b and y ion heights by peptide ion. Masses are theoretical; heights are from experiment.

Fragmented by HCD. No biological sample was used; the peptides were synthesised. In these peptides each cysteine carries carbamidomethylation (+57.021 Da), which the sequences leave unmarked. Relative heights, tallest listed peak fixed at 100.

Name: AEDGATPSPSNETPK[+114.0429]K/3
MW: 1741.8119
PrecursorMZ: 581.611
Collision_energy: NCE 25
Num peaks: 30
147.113 4 y1
201.087 43 b2
243.655 2 y3(2+)
294.179 2 y4(2+)
316.114 11 b3
373.135 4 b4
389.251 2 y2
415.722 2 y6(2+)
444.173 12 b5
486.303 40 y3
507.764 51 y8(2+)
545.220 20 b6
551.280 7 y9(2+)
587.351 21 y4
599.807 100 y10(2+)
650.331 41 y11(2+)
685.849 5 y12(2+)
714.360 12 y13(2+)
716.394 8 y5
729.305 9 b8
771.873 52 y14(2+)
830.437 10 y6
836.395 2 y15(2+)
913.390 2 b10
917.469 8 y7
1014.521 17 y8
1027.433 2 b11
1101.553 3 y9
1156.475 2 b12
1198.606 16 y10

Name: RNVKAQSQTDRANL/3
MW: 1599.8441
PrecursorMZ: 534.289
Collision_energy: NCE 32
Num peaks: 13
285.180 14 b5(2+)
349.209 14 b6(2+)
370.220 57 b3
456.754 14 b8(2+)
473.283 29 y4
498.315 43 b4
569.352 29 b5
588.310 29 y5
689.358 100 y6
697.410 14 b6
735.382 43 b13(2+)
817.416 43 y7
904.448 100 y8

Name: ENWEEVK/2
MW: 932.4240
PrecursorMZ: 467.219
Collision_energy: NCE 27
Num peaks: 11
147.113 54 y1
244.093 15 b2
246.181 52 y2
345.676 18 y5(2+)
375.224 47 y3
402.698 4 y6(2+)
430.172 3 b3
504.266 72 y4
559.215 2 b4
690.346 100 y5
804.389 11 y6

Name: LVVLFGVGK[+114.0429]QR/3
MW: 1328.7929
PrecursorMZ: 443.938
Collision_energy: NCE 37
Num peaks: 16
175.119 14 y1
213.160 56 b2
273.161 6 y3(2+)
301.672 1 y4(2+)
303.178 13 y2
312.228 11 b3
351.206 5 y5(2+)
379.717 3 y6(2+)
425.312 2 b4
453.251 4 y7(2+)
545.315 17 y3
602.337 100 y4
701.405 29 y5
758.427 91 y6
905.495 82 y7
1018.579 16 y8

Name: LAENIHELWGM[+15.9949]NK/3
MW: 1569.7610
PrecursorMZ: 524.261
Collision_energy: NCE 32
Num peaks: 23
147.113 10 y1
185.128 43 b2
261.156 21 y2
314.171 2 b3
339.682 1 b6(2+)
404.203 2 b7(2+)
408.191 8 y3
428.214 7 b4
465.213 37 y4
515.742 43 y8(2+)
541.298 1 b5
572.284 12 y9(2+)
629.306 22 y10(2+)
651.292 38 y5
678.357 3 b6
693.827 49 y11(2+)
729.346 100 y12(2+)
764.376 31 y6
807.400 21 b7
893.419 39 y7
1030.477 45 y8
1143.562 4 y9
1257.604 1 y10

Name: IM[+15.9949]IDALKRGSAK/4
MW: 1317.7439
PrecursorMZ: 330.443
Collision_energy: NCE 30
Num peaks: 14
147.113 59 y1
218.150 12 y2
259.656 6 y5(2+)
261.127 14 b2
305.182 7 y3
323.703 29 y6(2+)
362.203 10 y4
380.245 17 y7(2+)
415.764 43 y8(2+)
473.277 100 y9(2+)
518.305 19 y5
529.819 10 y10(2+)
646.399 19 y6
759.484 8 y7

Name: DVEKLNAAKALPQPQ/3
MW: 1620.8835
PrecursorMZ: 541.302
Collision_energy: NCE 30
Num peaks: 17
147.076 20 y1
215.103 8 b2
244.129 100 y2
344.145 3 b3
469.241 2 y4
472.240 2 b4
520.790 6 b10(2+)
577.332 9 b11(2+)
585.324 4 b5
625.859 4 b12(2+)
689.888 9 b13(2+)
699.367 3 b6
738.414 1 b14(2+)
770.404 3 b7
841.441 4 b8
1040.573 1 b10
1153.658 5 b11